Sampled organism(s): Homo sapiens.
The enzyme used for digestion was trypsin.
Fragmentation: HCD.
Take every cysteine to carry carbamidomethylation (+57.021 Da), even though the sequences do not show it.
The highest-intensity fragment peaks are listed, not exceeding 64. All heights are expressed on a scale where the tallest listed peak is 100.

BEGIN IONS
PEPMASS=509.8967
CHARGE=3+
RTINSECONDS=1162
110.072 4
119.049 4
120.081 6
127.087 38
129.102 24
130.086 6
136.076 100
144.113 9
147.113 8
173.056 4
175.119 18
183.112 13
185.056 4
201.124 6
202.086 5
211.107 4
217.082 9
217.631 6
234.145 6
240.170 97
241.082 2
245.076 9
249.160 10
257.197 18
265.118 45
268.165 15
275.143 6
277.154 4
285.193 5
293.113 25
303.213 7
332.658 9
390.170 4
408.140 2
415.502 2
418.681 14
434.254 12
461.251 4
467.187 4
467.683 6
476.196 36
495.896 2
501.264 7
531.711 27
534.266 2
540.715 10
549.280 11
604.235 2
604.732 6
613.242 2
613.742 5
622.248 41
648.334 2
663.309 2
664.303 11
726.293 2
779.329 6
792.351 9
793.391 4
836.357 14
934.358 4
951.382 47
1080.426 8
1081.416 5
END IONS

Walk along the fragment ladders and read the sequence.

The precursor ion at m/z 509.8967 carries charge 3+, so its neutral mass is 1526.668 Da.

y ladder, starting at 19.018 for water plus a proton, read from the C-terminus:
y1 175.119: +156.101 = R
y2 303.213: +128.094 = K
y3 434.254: +131.041 = M
y4 549.280: +115.026 = D
y5 664.303: +115.023 = D
y6 779.329: +115.026 = D
y7 836.357: +57.028 = G
y8 951.382: +115.025 = D
y9 1080.426: +129.044 = E
Taking the last y ion from MH+ leaves 447.25 = unidentified residues

From these steps alone: [447.25]EDGDDDMKR.

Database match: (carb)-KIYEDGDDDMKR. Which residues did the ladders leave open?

(carb)-KIY accounts for the 447.25 gap (calc. 447.248).
Total: 1526.667 Da calculated, 1526.668 Da from the precursor.

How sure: 0.99
Ions assigned: 136.076 = immonium Y; 951.382 = y8+; 265.118 = int(YE-CO); 622.248 = y10++; 476.196 = y8++; 531.711 = y9-H2O++; 293.113 = int(YE); 175.119 = y1+; 257.197 = a2+; 268.165 = b2-NH3+; 836.357 = y7+; 418.681 = y7++; 434.254 = y3+; 664.303 = y5+; 549.280 = y4+; 540.715 = y9++; 249.160 = int(IY-CO); 144.113 = a1+; 217.082 = int(ED-CO); 245.076 = int(ED); 332.658 = y5++; 1080.426 = y9+; 303.213 = y2+; 467.683 = y8-NH3++; 779.329 = y6+; 217.631 = y3++; 275.143 = y4++; 285.193 = b2+; 467.187 = y8-H2O++; 934.358 = y8-NH3+; 173.056 = int(DG); 390.170 = y6++; 277.154 = int(IY); 604.235 = b10-H2O++; 408.140 = int(YED); 613.242 = b10++